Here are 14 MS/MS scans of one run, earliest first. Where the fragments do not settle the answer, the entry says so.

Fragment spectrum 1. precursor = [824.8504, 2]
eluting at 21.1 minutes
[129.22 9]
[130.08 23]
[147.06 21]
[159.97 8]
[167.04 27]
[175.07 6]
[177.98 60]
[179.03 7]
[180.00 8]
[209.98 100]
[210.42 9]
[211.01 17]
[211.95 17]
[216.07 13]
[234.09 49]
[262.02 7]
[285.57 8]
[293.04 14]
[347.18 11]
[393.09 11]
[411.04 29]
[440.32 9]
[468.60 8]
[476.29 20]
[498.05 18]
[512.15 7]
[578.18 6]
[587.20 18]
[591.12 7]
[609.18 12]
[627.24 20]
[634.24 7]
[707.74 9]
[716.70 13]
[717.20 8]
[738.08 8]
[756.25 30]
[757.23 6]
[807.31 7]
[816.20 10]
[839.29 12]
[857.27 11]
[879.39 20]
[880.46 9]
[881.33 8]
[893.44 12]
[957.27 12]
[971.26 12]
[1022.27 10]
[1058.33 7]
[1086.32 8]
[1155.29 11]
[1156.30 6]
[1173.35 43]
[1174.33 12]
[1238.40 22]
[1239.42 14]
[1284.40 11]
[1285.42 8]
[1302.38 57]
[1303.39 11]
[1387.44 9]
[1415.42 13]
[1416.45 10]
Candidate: unassigned
Neutral mass: 1647.686 Da

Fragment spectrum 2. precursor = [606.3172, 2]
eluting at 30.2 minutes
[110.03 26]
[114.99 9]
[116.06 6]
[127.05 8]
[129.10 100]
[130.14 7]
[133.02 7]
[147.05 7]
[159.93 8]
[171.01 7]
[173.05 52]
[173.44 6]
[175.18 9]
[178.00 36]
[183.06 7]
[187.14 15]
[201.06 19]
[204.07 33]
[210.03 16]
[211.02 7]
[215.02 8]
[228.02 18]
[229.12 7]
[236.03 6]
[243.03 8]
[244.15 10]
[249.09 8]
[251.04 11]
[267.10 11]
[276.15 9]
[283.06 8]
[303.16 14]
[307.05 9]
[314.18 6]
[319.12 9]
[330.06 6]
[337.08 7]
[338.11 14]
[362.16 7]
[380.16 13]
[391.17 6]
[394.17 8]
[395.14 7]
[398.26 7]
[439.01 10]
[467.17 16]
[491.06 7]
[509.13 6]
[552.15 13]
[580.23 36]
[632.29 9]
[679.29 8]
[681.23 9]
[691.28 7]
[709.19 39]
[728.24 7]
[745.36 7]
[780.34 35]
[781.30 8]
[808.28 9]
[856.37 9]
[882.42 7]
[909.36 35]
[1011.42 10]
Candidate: not identified
Neutral mass: 1210.620 Da

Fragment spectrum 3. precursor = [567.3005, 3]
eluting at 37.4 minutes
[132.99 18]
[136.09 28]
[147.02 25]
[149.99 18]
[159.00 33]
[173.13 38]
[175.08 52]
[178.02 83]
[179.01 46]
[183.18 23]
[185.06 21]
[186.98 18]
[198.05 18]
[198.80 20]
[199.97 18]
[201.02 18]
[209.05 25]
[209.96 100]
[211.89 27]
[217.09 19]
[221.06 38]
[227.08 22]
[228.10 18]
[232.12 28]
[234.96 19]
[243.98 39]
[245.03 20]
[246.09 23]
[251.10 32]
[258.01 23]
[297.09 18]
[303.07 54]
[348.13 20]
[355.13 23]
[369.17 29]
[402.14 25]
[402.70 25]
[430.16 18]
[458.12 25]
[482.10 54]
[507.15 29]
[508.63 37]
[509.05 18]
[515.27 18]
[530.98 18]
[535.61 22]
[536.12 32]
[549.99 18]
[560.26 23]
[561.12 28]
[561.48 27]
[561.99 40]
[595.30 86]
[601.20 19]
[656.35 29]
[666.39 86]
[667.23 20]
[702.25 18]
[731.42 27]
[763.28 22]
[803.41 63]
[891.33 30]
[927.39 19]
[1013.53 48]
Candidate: QDEE(+57.02)KPLHALLHGR (very low) / QDE(+57.02)EKPLHALLHGR (very low) / QDEEK(+57.02)PLHALLHGR (very low) / (+57.02)-QDEEKPLHALLHGR (very low)
Neutral mass: 1698.880 Da
Explained peaks (best match): {"y1": 175.08, "y3++": 185.06, "y2": 232.12, "b2": 243.98, "b3-H2O": 355.13, "y3": 369.17, "y7++": 402.14, "y4": 482.10, "y9++": 507.15, "parent-H2O+++": 561.48, "y5": 595.30, "y6": 666.39, "y6 M+1": 667.23, "b13++": 763.28, "y7": 803.41, "y9": 1013.53}

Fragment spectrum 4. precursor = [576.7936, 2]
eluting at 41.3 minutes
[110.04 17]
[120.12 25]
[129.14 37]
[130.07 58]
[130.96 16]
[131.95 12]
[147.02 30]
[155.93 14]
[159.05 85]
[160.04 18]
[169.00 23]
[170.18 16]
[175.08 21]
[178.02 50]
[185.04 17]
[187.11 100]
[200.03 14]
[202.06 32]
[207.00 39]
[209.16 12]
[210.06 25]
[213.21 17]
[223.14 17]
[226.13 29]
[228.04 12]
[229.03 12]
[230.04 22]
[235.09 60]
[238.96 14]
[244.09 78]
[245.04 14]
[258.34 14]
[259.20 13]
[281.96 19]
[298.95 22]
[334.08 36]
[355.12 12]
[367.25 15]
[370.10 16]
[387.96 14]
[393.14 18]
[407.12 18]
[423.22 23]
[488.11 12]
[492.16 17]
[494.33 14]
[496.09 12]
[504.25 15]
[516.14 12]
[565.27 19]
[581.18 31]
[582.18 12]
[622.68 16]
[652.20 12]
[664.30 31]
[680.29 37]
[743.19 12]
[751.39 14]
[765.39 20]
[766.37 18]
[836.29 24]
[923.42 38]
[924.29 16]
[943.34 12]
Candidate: (+43.01)-WSATSPHVPK (fairly high)
PTMs: carbamylation on the N-terminus; Precursor error: +0.3 ppm; Intensity explained: 31%; Neutral mass: 1151.573 Da
Explained peaks: {"immonium H": 110.04, "y1": 147.02, "immonium W": 159.05, "a1": 202.06, "y2-H2O": 226.13, "b1": 230.04, "y2": 244.09, "b2-H2O": 298.95, "b3-H2O": 370.10, "b3": 387.96, "y6": 664.30, "y7": 765.39, "y8": 836.29, "y9": 923.42, "y9 M+1": 924.29}

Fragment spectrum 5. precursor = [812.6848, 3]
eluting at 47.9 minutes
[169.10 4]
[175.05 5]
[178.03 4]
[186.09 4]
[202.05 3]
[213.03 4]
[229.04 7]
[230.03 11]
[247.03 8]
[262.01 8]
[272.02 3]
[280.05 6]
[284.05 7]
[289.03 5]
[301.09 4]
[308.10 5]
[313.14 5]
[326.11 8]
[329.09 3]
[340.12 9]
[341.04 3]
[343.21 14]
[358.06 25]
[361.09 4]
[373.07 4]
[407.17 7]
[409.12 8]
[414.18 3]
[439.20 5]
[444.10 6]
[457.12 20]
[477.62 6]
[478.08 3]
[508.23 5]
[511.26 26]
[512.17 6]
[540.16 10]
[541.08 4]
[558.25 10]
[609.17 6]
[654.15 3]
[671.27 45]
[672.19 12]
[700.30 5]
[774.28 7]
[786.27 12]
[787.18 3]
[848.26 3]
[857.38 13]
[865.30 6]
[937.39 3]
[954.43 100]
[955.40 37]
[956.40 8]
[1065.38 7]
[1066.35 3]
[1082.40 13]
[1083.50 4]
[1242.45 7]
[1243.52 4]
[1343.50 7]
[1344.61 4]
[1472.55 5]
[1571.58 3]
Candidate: (+57.02)-DGQVTC(+57.02)FVETC(+57.02)QPADC(+57.02)PAPAR (low) / D(+57.02)GQVTC(+57.02)FVETC(+57.02)QPADC(+57.02)PAPAR (very low)
Neutral mass: 2435.033 Da
Explained peaks (best match): {"y1": 175.05, "a2": 202.05, "b2": 230.03, "y3-NH3": 326.11, "b3-H2O": 340.12, "y3": 343.21, "b3": 358.06, "y4": 414.18, "b4-H2O": 439.20, "b4": 457.12, "y9++": 477.62, "y5": 511.26, "y5 M+1": 512.17, "b5-H2O": 540.16, "b5": 558.25, "y6-NH3": 654.15, "y6": 671.27, "b6-H2O": 700.30, "y7": 786.27, "y7 M+1": 787.18, "b7-NH3": 848.26, "y8": 857.38, "b7": 865.30, "y9-NH3": 937.39, "y9": 954.43, "y9 M+1": 955.40, "y10": 1082.40, "y10 M+1": 1083.50, "y11": 1242.45, "y11 M+1": 1243.52, "y12": 1343.50, "y12 M+1": 1344.61, "y13": 1472.55, "y14": 1571.58}

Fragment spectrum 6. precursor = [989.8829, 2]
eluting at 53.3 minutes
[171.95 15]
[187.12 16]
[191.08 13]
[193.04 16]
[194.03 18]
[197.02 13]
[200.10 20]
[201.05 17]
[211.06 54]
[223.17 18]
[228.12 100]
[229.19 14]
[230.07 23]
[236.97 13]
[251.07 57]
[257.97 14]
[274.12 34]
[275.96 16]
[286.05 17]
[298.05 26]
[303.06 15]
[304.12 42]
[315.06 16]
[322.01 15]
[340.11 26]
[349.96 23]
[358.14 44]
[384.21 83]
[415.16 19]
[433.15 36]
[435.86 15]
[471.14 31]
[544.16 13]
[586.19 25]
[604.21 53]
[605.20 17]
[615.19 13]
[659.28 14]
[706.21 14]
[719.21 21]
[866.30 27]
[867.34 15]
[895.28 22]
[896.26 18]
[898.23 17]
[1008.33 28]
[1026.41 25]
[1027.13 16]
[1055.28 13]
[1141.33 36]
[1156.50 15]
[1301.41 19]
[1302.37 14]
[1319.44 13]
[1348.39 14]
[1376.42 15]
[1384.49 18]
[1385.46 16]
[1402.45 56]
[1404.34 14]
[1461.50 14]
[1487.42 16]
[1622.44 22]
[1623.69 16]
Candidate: VQEGYTC(+57.02)DC(+57.02)FDGYHLD (high)
PTMs: carbamidomethylation on C7 and carbamidomethylation on C9; Precursor error: +0.2 ppm; Intensity explained: 46%; Neutral mass: 1977.751 Da; Termini: one end was not made by the enzyme
Explained peaks: {"a2": 200.10, "b2-NH3": 211.06, "b2": 228.12, "y2-NH3": 230.07, "b3-NH3": 340.11, "y3": 384.21, "y5-H2O": 586.19, "y5": 604.21, "y5 M+1": 605.20, "y6": 719.21, "y7": 866.30, "y7 M+1": 867.34, "y8-H2O": 1008.33, "y8": 1026.41, "y9": 1141.33, "y10": 1301.41, "y10 M+1": 1302.37, "y11-H2O": 1384.49, "y11-H2O M+1": 1385.46, "y11": 1402.45, "y13": 1622.44}

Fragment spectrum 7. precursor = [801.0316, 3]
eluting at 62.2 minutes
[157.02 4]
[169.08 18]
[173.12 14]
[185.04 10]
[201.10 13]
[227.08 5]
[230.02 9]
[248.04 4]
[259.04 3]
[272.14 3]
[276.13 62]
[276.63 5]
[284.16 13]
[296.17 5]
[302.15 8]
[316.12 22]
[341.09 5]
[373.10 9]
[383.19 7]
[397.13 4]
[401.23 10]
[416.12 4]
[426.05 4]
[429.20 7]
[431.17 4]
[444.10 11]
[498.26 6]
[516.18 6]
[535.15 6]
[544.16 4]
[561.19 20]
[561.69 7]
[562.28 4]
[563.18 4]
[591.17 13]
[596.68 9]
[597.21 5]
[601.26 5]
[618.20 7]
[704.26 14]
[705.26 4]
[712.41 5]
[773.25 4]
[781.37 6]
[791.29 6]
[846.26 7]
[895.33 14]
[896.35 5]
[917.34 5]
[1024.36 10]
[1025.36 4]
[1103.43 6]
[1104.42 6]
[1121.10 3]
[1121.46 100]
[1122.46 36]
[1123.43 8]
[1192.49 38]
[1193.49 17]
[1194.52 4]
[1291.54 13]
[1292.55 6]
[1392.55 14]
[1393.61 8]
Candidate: C(+57.02)DPAFLSITVAPENYM(+57.02)GSDTR (medium)
Neutral mass: 2400.073 Da
Explained peaks: {"y1-H2O": 157.02, "a2": 248.04, "y2": 276.13, "b3": 373.10, "a4": 416.12, "b4-H2O": 426.05, "b4": 444.10, "y5": 535.15, "b5": 591.17, "b6": 704.26, "b7-H2O": 773.25, "b7": 791.29, "b10": 1104.42, "y20++": 1121.46}

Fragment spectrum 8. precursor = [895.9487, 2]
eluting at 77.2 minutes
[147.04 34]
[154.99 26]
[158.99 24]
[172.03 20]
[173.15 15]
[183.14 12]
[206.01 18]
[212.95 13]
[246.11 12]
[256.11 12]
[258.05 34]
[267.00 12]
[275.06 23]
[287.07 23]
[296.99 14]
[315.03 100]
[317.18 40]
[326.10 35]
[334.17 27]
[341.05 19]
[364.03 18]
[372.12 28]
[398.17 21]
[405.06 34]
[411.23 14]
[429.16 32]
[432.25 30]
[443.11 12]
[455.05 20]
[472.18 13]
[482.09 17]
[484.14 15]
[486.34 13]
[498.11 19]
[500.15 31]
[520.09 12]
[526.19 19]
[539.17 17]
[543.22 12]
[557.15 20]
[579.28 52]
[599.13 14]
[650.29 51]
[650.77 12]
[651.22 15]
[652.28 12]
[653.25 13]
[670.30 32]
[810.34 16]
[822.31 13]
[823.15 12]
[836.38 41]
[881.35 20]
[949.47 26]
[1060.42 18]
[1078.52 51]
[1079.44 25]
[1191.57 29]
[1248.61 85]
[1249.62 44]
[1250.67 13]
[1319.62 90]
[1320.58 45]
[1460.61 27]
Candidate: GPC(+57.02)RAGIELWAFDAVK via the M+1 peak (fairly high)
PTMs: carbamidomethylation on C3; Intensity explained: 52%; Neutral mass: 1789.883 Da (M+1 peak)
Explained peaks: {"y1": 147.04, "b2": 154.99, "immonium W": 158.99, "y2": 246.11, "a3": 287.07, "b3-H2O": 296.99, "b3": 315.03, "y3": 317.18, "y4": 432.25, "a4": 443.11, "y5": 579.28, "b6": 599.13, "y6": 650.29, "y7": 836.38, "y8": 949.47, "y9": 1078.52, "y9 M+1": 1079.44, "y10": 1191.57, "y11": 1248.61, "y11 M+1": 1249.62, "y12": 1319.62, "y12 M+1": 1320.58}

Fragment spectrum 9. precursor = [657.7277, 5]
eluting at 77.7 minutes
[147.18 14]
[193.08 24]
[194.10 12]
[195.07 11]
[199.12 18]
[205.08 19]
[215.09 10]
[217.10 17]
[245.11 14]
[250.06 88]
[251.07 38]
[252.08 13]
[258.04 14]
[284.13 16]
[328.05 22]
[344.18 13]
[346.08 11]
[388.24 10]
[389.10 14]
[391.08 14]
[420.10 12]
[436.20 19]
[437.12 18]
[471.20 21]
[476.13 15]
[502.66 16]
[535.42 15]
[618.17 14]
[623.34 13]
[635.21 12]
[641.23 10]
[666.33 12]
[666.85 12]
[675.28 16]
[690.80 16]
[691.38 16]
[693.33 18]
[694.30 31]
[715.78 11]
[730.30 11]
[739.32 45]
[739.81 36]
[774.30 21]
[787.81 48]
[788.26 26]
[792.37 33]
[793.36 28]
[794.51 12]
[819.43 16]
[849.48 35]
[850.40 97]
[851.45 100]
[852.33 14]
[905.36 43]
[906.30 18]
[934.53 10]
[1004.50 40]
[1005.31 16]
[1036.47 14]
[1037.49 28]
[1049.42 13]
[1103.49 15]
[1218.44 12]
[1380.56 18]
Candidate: (+57.02)-RPC(+57.02)FSSLVVDETYVPPPFSDDKFIFHK (medium)
Neutral mass: 3283.602 Da
Explained peaks: {"y1": 147.18, "y2": 284.13, "b3": 471.20, "b8++": 502.66, "b4": 618.17, "y11++": 690.80, "y5": 691.38, "y12++": 739.32, "b6-H2O": 774.30, "y13++": 787.81, "b6": 792.37, "y6": 819.43, "b7": 905.36, "b7 M+1": 906.30, "y7": 934.53, "b8": 1004.50, "b8 M+1": 1005.31, "y8": 1049.42, "b9": 1103.49, "b10": 1218.44, "y11": 1380.56}

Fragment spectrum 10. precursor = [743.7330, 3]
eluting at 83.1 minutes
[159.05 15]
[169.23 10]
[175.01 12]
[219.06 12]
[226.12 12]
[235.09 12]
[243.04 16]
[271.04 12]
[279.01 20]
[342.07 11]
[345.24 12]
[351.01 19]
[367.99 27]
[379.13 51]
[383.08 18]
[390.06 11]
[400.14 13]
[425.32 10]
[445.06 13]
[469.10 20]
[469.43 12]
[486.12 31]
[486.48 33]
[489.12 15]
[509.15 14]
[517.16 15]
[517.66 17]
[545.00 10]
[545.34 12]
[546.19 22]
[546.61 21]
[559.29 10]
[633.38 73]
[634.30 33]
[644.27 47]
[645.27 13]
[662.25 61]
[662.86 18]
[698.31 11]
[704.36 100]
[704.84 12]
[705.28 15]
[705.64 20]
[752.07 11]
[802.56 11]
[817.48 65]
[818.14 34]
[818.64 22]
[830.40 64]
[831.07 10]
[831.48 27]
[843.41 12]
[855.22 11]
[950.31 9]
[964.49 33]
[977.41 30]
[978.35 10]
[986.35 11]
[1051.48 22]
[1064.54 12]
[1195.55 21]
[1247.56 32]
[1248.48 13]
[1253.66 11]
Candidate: (+57.02)-ALHPSVPAFGGSSFLAFPTLR (low) / ALH(+57.02)PSVPAFGGSSFLAFPTLR (very low)
Neutral mass: 2228.177 Da
Explained peaks (best match): {"y1": 175.01, "b3": 379.13, "y4": 486.12, "b9++": 489.12, "b10++": 517.66, "b11++": 546.19, "y5 or b13++": 633.38, "b6-H2O": 644.27, "b6-H2O M+1": 645.27, "b6": 662.25, "y6": 704.36, "y7": 817.48, "b8": 830.40, "y8": 964.49, "b9": 977.41, "b9 M+1": 978.35, "y9": 1051.48, "y11": 1195.55, "b13-H2O": 1247.56, "b13-H2O M+1": 1248.48}

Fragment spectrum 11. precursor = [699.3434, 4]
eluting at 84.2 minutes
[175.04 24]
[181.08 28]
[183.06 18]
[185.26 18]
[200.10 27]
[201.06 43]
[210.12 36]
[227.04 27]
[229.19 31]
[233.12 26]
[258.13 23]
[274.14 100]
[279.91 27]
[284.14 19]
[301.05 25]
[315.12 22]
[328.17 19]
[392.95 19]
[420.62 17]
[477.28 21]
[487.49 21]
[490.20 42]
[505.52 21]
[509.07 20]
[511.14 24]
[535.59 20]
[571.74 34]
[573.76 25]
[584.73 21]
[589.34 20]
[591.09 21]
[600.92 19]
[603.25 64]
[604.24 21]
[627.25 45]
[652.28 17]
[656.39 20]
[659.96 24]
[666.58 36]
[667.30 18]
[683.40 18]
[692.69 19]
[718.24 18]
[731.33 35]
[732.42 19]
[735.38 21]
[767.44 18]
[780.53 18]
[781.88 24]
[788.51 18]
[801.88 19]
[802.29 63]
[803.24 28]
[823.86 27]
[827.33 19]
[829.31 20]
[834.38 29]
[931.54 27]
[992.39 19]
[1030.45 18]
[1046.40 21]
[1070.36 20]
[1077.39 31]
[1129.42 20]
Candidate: SKGH(+57.02)YEVTGSDDETGKLQGSGVSLASK (very low) / SKGHYEVTGSD(+57.02)DETGKLQGSGVSLASK (very low) / SKGHYEVTGSDD(+57.02)ETGKLQGSGVSLASK (very low) / SKGHYE(+57.02)VTGSDDETGKLQGSGVSLASK (very low)
Neutral mass: 2793.344 Da
Explained peaks (best match): {"b9++": 509.07, "b12++ or y14++": 667.30, "y15++ or b21+++": 731.33, "b15-H2O++": 801.88, "b17++ or a8": 931.54, "y11": 1046.40}

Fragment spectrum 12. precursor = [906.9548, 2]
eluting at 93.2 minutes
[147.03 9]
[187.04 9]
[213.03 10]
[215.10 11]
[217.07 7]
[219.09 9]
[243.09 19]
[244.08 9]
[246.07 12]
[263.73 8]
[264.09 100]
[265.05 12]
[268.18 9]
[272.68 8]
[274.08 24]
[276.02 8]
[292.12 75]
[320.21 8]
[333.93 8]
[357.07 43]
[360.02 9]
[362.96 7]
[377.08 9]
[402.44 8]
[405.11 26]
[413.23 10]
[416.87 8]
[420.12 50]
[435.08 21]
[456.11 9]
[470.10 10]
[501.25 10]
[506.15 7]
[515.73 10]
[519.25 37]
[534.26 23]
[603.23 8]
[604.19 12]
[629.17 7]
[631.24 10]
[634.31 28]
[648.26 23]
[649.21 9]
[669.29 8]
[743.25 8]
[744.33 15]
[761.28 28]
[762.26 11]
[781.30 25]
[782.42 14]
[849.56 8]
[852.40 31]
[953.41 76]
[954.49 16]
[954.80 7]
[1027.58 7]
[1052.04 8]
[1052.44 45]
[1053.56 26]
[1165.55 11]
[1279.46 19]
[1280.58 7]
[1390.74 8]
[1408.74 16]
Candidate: (+57.02)-SFLENLVTAFDVGSEK (medium)
Neutral mass: 1811.895 Da
Explained peaks: {"y1": 147.03, "a2": 264.09, "b2-H2O": 274.08, "y2": 276.02, "b2": 292.12, "y3": 362.96, "a3": 377.08, "b3": 405.11, "y4": 420.12, "y5-H2O": 501.25, "a4": 506.15, "y5": 519.25, "b4": 534.26, "b5-NH3": 631.24, "y6": 634.31, "b5": 648.26, "b5 M+1": 649.21, "b6-H2O": 743.25, "b6-NH3": 744.33, "b6": 761.28, "b6 M+1": 762.26, "y7": 781.30, "y7 M+1": 782.42, "y8": 852.40, "y9": 953.41, "y9 M+1": 954.49, "y10": 1052.44, "y10 M+1": 1053.56, "y11": 1165.55, "y13-H2O": 1390.74, "y13": 1408.74}

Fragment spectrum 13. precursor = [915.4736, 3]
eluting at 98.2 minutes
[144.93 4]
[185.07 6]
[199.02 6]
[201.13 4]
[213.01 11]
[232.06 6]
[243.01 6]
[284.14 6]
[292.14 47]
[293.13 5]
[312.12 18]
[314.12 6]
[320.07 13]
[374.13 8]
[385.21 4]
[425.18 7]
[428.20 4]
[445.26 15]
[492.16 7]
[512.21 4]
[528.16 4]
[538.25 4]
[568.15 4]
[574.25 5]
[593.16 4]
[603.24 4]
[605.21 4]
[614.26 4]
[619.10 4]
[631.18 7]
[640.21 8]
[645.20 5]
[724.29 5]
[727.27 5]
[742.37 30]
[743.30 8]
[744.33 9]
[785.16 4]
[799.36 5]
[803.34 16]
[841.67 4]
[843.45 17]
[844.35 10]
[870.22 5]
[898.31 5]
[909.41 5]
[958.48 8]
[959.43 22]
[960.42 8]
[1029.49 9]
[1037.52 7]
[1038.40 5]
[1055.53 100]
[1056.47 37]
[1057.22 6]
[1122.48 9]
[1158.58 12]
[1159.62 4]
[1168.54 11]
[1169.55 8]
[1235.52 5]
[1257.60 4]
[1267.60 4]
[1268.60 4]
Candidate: (+57.02)-DFPDVLSGAYIIEVIPDTPAEAGGLK (low) / (+57.02)-DFPDVISGAYIIEVIPDTPAEAGGLK (very low) / D(+57.02)FPDVLSGAYIIEVIPDTPAEAGGLK (very low)
Neutral mass: 2743.399 Da
Explained peaks (best match): {"a2": 292.14, "b2": 320.07, "y4": 374.13, "y5-NH3": 428.20, "y5": 445.26, "y6": 574.25, "a5": 603.24, "b5": 631.18, "y7": 645.20, "y8-H2O": 724.29, "y8": 742.37, "y8 M+1": 743.30, "b6": 744.33, "y9": 843.45, "y9 M+1": 844.35, "y10": 958.48, "b9": 959.43, "b9 M+1": 960.42, "y11-H2O": 1037.52, "y11-H2O M+1": 1038.40, "y11": 1055.53, "y11 M+1": 1056.47, "b10": 1122.48, "y12": 1168.54, "y12 M+1": 1169.55, "b11": 1235.52, "y13": 1267.60, "y13 M+1": 1268.60}

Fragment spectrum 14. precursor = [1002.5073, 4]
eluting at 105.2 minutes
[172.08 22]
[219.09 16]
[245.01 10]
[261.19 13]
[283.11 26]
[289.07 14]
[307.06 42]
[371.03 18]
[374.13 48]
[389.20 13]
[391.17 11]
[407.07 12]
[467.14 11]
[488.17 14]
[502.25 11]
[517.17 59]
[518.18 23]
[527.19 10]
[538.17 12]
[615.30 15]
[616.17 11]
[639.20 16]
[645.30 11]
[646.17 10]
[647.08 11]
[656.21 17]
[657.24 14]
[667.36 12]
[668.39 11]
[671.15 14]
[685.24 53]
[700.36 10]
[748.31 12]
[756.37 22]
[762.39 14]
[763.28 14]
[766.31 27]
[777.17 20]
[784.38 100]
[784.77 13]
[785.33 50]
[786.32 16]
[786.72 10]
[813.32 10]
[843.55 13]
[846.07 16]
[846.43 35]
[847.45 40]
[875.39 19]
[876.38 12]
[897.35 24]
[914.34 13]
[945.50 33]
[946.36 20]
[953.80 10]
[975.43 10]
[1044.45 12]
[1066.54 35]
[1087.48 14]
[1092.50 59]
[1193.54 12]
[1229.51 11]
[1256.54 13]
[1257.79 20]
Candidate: LHTDAFVPGQPFELQFLVLENEYQVFVNSKPIC(+57.02)Q (fairly high)
PTMs: carbamidomethylation on C33; Precursor error: +0.6 ppm; Intensity explained: 44%; Neutral mass: 4006.000 Da; Termini: one end was not made by the enzyme
Explained peaks: {"y2-H2O": 289.07, "y2": 307.06, "b4": 467.14, "y4": 517.17, "y4 M+1": 518.18, "b5": 538.17, "y5": 645.30, "b6-H2O": 667.36, "b6": 685.24, "a7": 756.37, "b7-H2O": 766.31, "b7": 784.38, "y7": 846.43, "b16++": 914.34, "y8": 945.50, "y8 M+1": 946.36, "b10": 1066.54, "y9": 1092.50}

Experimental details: The proteins had been digested by trypsin. Fragmentation was done with HCD. Fragment m/z values are accurate only to about 0.5.